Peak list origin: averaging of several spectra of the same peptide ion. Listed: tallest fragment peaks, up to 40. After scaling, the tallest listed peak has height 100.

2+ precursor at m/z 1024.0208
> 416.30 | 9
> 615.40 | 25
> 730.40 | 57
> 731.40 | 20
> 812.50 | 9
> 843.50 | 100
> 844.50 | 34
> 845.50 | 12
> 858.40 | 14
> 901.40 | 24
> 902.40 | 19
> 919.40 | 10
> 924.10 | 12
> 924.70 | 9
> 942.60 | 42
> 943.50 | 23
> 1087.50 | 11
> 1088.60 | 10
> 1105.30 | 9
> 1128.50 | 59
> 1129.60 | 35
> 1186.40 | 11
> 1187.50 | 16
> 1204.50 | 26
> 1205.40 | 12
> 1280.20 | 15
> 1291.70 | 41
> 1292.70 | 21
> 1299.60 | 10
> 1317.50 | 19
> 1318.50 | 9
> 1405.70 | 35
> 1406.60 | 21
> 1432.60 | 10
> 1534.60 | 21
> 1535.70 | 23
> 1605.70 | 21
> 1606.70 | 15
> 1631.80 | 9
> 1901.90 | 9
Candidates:
- EALQAENYDAVIDAQGLVK (high)
PTMs: none | Calculated monoisotopic mass: 2046.0269 Da | Cleavages seen: 11 of 18 | From protein: Lipopolysaccharide heptosyltransferase 1 (waaC, P24173) | Residues: 80-98 | Order not shown by the fragments: E1-A2, L3-Q4, D9-A10, A14-Q15, G16-K19
Assignments:
  843.50 y8
  1128.50 y11
  730.40 y7
  942.60 y9
  1291.70 y12
  1405.70 y13
  1129.60 y11 13C
  844.50 y8 13C
  1204.50 b11
  615.40 y6
  901.40 b8-H2O
  943.50 y9 13C
  1535.70 y14 13C
  1292.70 y12 13C
  1534.60 y14
  1406.60 y13 13C
  1605.70 y15
  731.40 y7 13C
  1317.50 b12
  1187.50 b11-NH3
  1606.70 y15 13C
  858.40 y16-H2O++
  924.10 y17++
  1205.40 b11 13C
  1087.50 b10-H2O
  1299.60 b12-H2O
  1432.60 b13
  919.40 b8
  1318.50 b12 13C
  416.30 y4
  1631.80 b15

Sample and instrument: Biological source: Escherichia coli. Fragmentation by CID. Fragment m/z values are accurate only to about 0.5.